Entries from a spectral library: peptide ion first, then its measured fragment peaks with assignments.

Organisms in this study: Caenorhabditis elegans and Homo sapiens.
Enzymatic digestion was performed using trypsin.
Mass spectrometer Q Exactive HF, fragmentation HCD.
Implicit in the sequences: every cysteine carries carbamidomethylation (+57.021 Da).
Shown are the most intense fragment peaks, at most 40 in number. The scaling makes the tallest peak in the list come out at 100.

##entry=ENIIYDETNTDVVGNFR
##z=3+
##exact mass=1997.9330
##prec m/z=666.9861
175.119  24.7 = y(1)
187.107  12.0
187.144  9.4
199.072  10.2 = internal TD-H2O
199.181  12.0
216.098  17.6 = a(2)
217.081  10.8 = internal TD
226.082  26.5 = b(2)-H2O
229.118  9.3
240.134  30.1
244.093  65.2 = b(2)
253.093  10.8
272.176  11.8
279.097  15.1 = internal YD
311.171  24.2
324.130  12.4
333.188  10.1
339.166  28.3 = b(3)-H2O
357.177  45.9 = b(3)
387.203  37.3
408.139  10.4 = internal YDE
411.161  9.8
458.237  9.4
492.222  16.7
493.253  77.8 = y(4)
510.233  13.1
559.284  100.0
592.320  75.4 = y(5)
638.290  25.5
674.308  14.9
691.392  38.1 = y(6)
714.417  40.0
773.375  9.3
806.418  29.8 = y(7)
807.412  9.5
866.402  26.6
877.480  14.0
888.407  29.0
907.463  12.7 = y(8)
1033.498  10.9
END
Assignment confidence: very high, 99%